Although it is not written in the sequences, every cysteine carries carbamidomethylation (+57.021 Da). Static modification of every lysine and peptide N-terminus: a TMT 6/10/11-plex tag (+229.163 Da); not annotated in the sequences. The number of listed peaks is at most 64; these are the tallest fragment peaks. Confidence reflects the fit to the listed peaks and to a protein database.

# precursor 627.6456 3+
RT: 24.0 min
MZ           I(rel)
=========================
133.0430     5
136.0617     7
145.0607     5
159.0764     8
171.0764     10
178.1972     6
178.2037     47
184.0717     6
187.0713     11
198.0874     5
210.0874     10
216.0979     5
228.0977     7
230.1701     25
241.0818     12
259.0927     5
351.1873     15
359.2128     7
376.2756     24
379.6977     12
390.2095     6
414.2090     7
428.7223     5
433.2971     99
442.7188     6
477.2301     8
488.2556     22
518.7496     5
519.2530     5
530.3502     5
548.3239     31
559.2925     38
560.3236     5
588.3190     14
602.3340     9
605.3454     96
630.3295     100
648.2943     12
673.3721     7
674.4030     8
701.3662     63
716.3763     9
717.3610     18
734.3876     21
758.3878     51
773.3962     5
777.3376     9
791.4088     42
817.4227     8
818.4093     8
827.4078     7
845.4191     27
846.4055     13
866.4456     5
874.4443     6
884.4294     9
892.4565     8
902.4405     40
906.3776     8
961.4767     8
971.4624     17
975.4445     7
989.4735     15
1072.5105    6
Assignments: {"376.2756": "y1 +K", "433.2971": "y2 +G", "548.3239": "y3 +D", "605.3454": "y4 +G", "734.3876": "y5 +E", "791.4088": "y6 +G", "892.4565": "y7 +T", "359.2128": "b1 +E", "488.2556": "b2 +E", "559.2925": "b3 +A", "630.3295": "b4 +A", "701.3662": "b5 +A", "758.3878": "b6 +G", "845.4191": "b7 +S", "902.4405": "b8 +G", "989.4735": "b9 +S", "588.3190": "y4-NH3", "716.3763": "y5-H2O", "717.3610": "y5-NH3", "773.3962": "y6-H2O", "874.4443": "y7-H2O", "961.4767": "y8-H2O", "827.4078": "b7-H2O", "884.4294": "b8-H2O", "971.4624": "b9-H2O", "1072.5105": "b10-H2O", "602.3340": "a4", "673.3721": "a5", "817.4227": "a7", "145.0607": "internal GS", "159.0764": "internal TG", "187.0713": "internal GE", "198.0874": "internal AGS-H2O", "216.0979": "internal AGS", "230.1701": "whole tag"}
Peptide candidates:
  EEAAAGSGSTGEGDGK: firm, 99%
Precursor error: -0.8 ppm; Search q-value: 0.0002; Source protein: 26S proteasome non-ATPase regulatory subunit 3 (Psmd3, P14685); Position in protein: 37-52; Protein's organism: Mus musculus; Neutral mass: 1879.915 Da; Order taken from the database: none
Probably mixed in: AGTEEEEEEEEQSR [z=3] - y3 390.2095, y4 519.2530, y5 648.2943, y6 777.3376, b6 846.4055, y7 906.3776, b7 975.4445

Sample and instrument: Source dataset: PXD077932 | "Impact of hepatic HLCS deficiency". The sample analysed here came from Mus musculus. Sample conditions: run type: fraction series; material: liver; genotype: Hlcs floxed; time: 24 h fasted; tmt mix: eGFP-injected control and iCre-injected Hlcs liver knockout; fraction: 13. The peptides come from proteins digested with trypsin. These are HCD spectra acquired on Orbitrap Fusion Lumos.